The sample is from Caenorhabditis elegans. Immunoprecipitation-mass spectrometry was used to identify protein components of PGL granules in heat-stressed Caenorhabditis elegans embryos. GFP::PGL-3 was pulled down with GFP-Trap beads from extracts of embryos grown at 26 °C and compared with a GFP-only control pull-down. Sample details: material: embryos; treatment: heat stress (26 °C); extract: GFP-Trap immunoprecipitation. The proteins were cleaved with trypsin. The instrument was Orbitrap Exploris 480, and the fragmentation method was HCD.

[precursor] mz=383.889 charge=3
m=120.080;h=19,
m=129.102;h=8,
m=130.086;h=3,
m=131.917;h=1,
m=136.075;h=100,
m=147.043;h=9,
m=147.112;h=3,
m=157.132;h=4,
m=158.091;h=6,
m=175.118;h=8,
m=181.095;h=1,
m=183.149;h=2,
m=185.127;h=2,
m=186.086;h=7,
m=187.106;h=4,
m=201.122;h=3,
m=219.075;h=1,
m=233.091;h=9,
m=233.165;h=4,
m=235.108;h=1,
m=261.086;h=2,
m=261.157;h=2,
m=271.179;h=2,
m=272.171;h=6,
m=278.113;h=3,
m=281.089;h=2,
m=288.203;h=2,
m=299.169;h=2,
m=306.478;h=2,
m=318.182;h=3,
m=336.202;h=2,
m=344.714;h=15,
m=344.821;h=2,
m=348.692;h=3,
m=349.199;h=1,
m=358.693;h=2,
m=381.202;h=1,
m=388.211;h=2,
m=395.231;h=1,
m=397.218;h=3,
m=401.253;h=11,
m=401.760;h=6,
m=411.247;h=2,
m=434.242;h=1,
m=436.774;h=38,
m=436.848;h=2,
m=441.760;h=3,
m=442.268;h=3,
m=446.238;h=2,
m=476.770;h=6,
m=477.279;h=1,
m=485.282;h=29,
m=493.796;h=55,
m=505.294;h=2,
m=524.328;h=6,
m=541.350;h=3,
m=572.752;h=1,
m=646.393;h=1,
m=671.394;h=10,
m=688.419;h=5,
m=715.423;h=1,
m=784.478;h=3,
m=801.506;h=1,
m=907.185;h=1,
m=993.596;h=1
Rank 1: YNALFIRPR (0.99)
Calculated monoisotopic mass: 1148.6455 Da
Bond coverage: 7 of 8
Protein: Dynein heavy chain, cytoplasmic (dhc-1, Q19020)
Residues whose order the peaks leave open: I6-R7
Peak labels: y1 (175.12) | y2 (272.17) | y4 (541.35) | y4^2 (271.18) | y5 (688.42) | y5^2 (344.71) | y6 (801.51) | y6^2 (401.25) | y7^2 (436.77) | y8^2 (493.80) | b2 (278.11) | y1-17 (158.09) | y3-17 (411.25) | y4-17 (524.33) | y5-17 (671.39) | y5-17^2 (336.20) | y6-17 (784.48) | y8-17^2 (485.28) | b2-17 (261.09) | internal AL-28 (157.13) | internal AL (185.13) | internal NA (186.09) | internal LF-28 (233.17) | internal LF (261.16) | internal NAL (299.17) | internal NALF (446.24) | imm F (120.08) | imm Y (136.08)